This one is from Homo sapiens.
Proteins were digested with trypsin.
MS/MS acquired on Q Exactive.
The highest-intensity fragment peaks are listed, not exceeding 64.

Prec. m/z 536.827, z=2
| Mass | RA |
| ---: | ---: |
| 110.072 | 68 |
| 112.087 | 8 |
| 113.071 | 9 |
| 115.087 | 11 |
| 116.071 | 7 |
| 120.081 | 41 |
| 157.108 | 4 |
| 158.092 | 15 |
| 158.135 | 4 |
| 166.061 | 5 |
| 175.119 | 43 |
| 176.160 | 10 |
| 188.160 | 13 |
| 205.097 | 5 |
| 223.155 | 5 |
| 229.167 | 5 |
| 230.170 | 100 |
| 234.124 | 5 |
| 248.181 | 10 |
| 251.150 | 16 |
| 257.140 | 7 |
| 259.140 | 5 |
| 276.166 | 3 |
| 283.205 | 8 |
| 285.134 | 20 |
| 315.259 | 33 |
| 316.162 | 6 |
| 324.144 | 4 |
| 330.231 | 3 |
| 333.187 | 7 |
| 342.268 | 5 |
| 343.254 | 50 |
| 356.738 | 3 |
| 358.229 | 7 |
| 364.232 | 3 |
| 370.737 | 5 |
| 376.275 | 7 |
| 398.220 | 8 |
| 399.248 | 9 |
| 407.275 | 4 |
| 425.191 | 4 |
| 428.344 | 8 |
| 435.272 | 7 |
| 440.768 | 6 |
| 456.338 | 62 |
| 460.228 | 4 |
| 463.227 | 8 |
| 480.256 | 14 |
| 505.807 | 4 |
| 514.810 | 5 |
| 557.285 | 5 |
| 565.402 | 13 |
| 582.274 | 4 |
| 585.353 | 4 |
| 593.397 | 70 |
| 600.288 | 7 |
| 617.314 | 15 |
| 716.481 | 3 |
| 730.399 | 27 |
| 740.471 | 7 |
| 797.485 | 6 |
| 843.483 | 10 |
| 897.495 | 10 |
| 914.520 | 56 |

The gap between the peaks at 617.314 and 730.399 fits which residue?
The residue matching the gap of 113.085 is leucine or isoleucine (L/I), residue mass 113.084.

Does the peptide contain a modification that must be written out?
Yes, it has a TMT 6/10/11-plex tag on the N-terminus.

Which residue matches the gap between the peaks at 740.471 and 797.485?
That is a gap of 57.014, so it matches glycine (G) (residue mass 57.021).

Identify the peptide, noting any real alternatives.
[TMT6plex]-IIHFGTR
Estimated confidence: 99%
Not ruled out: none in contention

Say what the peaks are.
230.170  intact tag
593.397  b3
110.072  Imm-H
456.338  b2
343.254  b1
175.119  y1
120.081  Imm-F
315.259  a1
730.399  y6
285.134  int HF
251.150  int IH
158.092  y1-17
617.314  y5
480.256  y4
565.402  a3
399.248  b5^2
112.087  Imm-R-17
428.344  a2
463.227  y4-17
398.220  int IHF
333.187  y3
600.288  y5-17
257.140  int HF-28
740.471  b4
440.768  b6-18^2
797.485  b5
316.162  y3-17
223.155  int IH-28
259.140  y2-17
370.737  b4^2
205.097  int FG
157.108  y1-18
276.166  y2

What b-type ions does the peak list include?
b1, b2, b3, b4 and b5.